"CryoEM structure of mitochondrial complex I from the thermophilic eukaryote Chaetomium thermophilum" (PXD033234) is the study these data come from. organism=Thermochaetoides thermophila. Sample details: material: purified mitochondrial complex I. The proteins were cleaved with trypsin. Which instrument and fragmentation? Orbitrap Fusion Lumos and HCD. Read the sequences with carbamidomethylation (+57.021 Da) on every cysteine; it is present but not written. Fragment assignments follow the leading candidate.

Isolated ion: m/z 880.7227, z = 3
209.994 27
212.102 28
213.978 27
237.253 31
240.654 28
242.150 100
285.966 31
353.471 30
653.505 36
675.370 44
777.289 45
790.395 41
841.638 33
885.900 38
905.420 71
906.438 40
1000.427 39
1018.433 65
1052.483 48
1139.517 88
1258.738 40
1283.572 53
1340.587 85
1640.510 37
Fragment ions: {"675.370": "y6", "790.395": "y7 +D", "905.420": "y8 +D", "1052.483": "y9 +F", "1139.517": "y10 +S", "1283.572": "y12 +GS", "1340.587": "y13 +G", "242.150": "b2 +IQ", "1018.433": "b9", "1000.427": "b9-H2O", "212.102": "internal PN"}
Matches: {"IQTDDKDSDPNAGGSSFDDSAELQK": 0.90}
Modifications: none | Monoisotopic mass: 2639.1471 Da | Explained intensity: 60% | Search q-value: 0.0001 | Protein match: peptidylprolyl isomerase (CTHT_0030680, G0S447) | Protein positions: 929-953 | Measured neutral mass: 2639.146 Da